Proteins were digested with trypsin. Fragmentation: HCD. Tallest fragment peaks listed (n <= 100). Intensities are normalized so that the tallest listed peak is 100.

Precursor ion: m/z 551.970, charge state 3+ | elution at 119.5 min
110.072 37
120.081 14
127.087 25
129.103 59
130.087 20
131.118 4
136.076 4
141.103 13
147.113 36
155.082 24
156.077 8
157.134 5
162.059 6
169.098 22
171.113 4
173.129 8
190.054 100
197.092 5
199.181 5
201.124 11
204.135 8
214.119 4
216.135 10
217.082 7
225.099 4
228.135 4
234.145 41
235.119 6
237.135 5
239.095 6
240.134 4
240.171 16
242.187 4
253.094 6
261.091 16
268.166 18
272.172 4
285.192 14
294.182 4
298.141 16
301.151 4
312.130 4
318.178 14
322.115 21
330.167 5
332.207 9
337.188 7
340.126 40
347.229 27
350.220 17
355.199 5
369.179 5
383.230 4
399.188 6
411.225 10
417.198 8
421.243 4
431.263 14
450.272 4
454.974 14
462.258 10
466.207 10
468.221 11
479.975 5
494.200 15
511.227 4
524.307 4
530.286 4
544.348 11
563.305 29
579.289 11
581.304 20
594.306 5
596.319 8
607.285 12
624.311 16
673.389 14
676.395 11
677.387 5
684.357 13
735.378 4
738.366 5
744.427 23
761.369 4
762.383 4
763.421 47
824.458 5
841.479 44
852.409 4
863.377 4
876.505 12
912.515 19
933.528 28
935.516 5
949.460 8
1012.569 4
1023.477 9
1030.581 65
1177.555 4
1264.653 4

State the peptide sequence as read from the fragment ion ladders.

From precursor m/z 551.970 and charge 3+, the neutral mass comes to 1652.888 Da.

y ladder, read from the C-terminal end, beginning with water plus a proton (19.018):
y1 147.113: +128.095 = K
y2 234.145: +87.032 = S
y3 347.229: +113.084 = L/I
y4 462.258: +115.029 = D
y5 563.305: +101.047 = T
y6 676.395: +113.090 = L/I
y7 763.421: +87.026 = S
y8 876.505: +113.084 = L/I
y9 933.528: +57.023 = G
y10 1030.581: +97.053 = P
Spacing between the final y ion and MH+: 623.31 = a gap that this step does not resolve

b ions in order from the N-terminus, measured from a proton (1.007):
b2 285.192: +284.185 = a gap that could be K + R
b? 624.311: +339.119 = a gap that this step does not resolve

Putting the steps together: [284.185][339.119]PGLSLTDLSK. This is not a full sequence. Read L as L or I.

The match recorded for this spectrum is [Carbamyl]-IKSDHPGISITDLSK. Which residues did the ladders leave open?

[Carbamyl]-IK weighs 284.185, for the gap of 284.185.
SDH weighs 339.118, for the gap of 339.119.
Peptide mass: 1652.873 Da (calculated).

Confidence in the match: fairly confident
Matched peaks: y1+ at 147.113, y2+ at 234.145, y3+ at 347.229, y4+ at 462.258, y5+ at 563.305, y6+ at 676.395, y7+ at 763.421, y8+ at 876.505, y9+ at 933.528, y10+ at 1030.581, b2+ at 285.192, b5+ at 624.311, y1-NH3+ at 130.087, y2-H2O+ at 216.135, y10-H2O+ at 1012.569, y12-H2O+ at 1264.653, b2-NH3+ at 268.166, b3-NH3+ at 355.199, b5-NH3+ at 607.285, a1+ at 129.103, a5+ at 596.319, internal SDH-H2O at 322.115, internal ITD at 330.167, internal SDH at 340.126, internal SITD at 417.198, internal KSDH at 468.221, imm H at 110.072